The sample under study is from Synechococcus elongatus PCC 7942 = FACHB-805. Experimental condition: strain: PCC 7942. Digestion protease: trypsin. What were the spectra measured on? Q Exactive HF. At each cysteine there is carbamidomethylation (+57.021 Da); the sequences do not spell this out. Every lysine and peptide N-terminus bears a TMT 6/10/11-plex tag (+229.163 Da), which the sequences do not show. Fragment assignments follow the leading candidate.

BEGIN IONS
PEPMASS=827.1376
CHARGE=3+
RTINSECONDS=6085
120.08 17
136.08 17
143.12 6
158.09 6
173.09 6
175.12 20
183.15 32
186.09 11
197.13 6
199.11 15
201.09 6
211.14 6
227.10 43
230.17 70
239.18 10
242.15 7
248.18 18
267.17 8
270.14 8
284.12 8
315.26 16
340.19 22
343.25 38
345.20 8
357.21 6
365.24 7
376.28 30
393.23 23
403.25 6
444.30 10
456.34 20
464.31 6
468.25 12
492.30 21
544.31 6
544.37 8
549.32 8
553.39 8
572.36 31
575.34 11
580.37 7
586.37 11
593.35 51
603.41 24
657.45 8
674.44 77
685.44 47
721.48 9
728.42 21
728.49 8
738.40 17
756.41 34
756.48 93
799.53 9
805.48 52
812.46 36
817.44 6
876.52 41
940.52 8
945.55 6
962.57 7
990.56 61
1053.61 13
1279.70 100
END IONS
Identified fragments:
ion	m/z
y1 +R	175.12
y5	586.37
y7 +PE	812.46
y8 +Q	940.52
y9 +I	1053.61
y11 +PE	1279.70
b1 +I	343.25
b2 +I	456.34
b3 +F	603.41
b4 +A	674.44
b5 +M	805.48
b6 +A	876.52
b7 +N	990.56
y1-NH3	158.09
a1	315.26
a7	962.57
int(IPE)	340.19
int(PEIQ)	468.25
imm(F)	120.08
intact tag	230.17
Match: IIFAMANPIPEIQPELIQGR
Confidence in the match: near certain, 99%
Calculated mass: 2478.3871 Da
Error: +1.5 ppm
Explained intensity: 48%
Backbone bonds with an ion: 13 of 19
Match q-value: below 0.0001
Protein: Malate dehydrogenase (Oxaloacetate decarboxylating) (Synpcc7942_1297, Q31NP2)
Organism: Synechococcus elongatus
Precursor neutral mass: 2478.391 Da
Order taken from the database: P8-I9, P10-E11, P14-E15, L16-G19